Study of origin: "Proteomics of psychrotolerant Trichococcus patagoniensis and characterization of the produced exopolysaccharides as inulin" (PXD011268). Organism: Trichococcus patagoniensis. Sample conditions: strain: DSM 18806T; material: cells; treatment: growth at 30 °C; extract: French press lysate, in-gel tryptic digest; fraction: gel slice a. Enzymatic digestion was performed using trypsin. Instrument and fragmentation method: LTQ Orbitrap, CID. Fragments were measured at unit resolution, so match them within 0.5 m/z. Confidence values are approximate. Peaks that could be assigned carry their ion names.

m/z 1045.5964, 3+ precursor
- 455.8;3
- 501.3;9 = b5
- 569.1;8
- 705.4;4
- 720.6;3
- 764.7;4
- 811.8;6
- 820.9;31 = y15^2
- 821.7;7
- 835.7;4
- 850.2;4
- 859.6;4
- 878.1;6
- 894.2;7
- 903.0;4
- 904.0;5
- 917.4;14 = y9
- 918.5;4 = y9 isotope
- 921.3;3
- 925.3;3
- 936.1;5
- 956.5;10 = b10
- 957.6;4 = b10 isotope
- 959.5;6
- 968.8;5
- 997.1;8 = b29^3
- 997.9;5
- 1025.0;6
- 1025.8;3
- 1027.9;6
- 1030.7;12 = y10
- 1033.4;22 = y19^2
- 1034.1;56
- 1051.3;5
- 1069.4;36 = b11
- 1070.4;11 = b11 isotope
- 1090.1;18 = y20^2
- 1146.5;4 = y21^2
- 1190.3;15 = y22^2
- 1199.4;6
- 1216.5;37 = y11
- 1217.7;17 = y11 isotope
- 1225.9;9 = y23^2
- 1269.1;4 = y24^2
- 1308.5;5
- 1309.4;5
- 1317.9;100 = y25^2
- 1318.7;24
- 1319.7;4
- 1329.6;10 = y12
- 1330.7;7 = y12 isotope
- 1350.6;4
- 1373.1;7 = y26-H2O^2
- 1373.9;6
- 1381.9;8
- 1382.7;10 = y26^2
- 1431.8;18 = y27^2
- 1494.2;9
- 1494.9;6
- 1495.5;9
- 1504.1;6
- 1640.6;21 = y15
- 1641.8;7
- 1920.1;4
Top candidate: GSKVEPSASLIPVNDPTLLWINSGVATLKK
Conf.: 99%
PTMs: none; Theoretical neutral mass: 3133.7387 Da; Intensity explained: 62%; Protein's organism: Trichococcus patagoniensis